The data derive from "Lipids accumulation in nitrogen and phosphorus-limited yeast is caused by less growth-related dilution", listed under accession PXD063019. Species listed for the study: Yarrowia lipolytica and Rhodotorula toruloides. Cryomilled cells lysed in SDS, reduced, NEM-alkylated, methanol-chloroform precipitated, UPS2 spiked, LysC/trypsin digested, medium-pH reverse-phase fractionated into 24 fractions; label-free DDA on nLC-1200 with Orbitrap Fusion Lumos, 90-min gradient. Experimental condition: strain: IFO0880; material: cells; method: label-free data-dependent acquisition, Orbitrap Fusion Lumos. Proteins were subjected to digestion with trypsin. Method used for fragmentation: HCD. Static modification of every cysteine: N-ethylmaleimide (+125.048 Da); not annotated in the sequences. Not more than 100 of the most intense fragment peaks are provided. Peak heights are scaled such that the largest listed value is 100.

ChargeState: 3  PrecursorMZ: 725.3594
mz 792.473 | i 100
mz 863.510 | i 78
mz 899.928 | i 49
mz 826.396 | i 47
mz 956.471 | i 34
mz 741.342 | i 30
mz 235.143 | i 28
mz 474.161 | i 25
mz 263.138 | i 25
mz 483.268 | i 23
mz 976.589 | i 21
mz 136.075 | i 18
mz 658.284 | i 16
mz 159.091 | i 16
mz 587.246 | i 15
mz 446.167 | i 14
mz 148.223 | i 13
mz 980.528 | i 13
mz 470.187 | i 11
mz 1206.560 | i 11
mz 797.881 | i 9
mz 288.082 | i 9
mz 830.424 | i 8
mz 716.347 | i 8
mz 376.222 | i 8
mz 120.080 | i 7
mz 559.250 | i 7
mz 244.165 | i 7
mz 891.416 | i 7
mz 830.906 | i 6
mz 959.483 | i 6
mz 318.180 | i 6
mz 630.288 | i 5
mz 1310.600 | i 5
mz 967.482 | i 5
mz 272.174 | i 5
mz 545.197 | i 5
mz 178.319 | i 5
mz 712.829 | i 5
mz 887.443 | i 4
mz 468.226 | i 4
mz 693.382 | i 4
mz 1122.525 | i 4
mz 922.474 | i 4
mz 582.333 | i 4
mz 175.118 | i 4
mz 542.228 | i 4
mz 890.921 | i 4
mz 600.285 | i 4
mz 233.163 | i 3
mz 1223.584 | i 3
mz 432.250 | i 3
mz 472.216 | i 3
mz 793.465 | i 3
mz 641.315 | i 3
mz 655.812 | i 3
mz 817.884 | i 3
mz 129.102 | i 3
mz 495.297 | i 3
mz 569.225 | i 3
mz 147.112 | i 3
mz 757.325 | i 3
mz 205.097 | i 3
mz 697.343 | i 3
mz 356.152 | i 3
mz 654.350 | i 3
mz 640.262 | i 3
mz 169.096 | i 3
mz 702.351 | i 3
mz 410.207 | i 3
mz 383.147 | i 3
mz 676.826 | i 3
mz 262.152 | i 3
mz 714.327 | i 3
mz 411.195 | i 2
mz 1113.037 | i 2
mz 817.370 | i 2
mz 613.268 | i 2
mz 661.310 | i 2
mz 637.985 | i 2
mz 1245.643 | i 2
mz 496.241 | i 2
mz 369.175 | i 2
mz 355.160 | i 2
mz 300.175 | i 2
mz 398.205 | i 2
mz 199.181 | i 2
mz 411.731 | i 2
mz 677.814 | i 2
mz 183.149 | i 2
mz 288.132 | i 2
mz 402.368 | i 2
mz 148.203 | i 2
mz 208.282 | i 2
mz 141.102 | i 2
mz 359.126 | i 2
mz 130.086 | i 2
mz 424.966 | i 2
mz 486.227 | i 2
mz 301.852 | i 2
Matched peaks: 175.118 y1, 262.152 y2, 432.250 y4, 830.424 y7, 959.483 y8, 1122.525 y9, 1223.584 y10, 1310.600 y11, 655.812 y11 2+, 712.829 y12 2+, 797.881 y14 2+, 826.396 y15 2+, 899.928 y16 2+, 600.285 y16 3+, 956.471 y17 2+, 637.985 y17 3+, 263.138 b2, 376.222 b3, 741.342 b13 2+, 1206.560 y10-NH3, 817.884 y15-NH3 2+, 890.921 y16-H2O 2+, 891.416 y16-NH3 2+, 235.143 a2, 318.180 int. IFG, 120.080 Imm-F, 136.075 Imm-Y
Proposed peptide: YVIFGLGNSTYEHFNAVSR (0.99)
Modifications: none
Chemical formula: C100H144N26O29
Monoisotopic mass: 2173.0593 Da
Precursor mass error: -1.3 ppm
Backbone bonds with an ion: 14 of 18
Observed mass: 2173.056 Da
Order not shown by the fragments: Y1-V2, L6-G7, F14-N15, A16-V17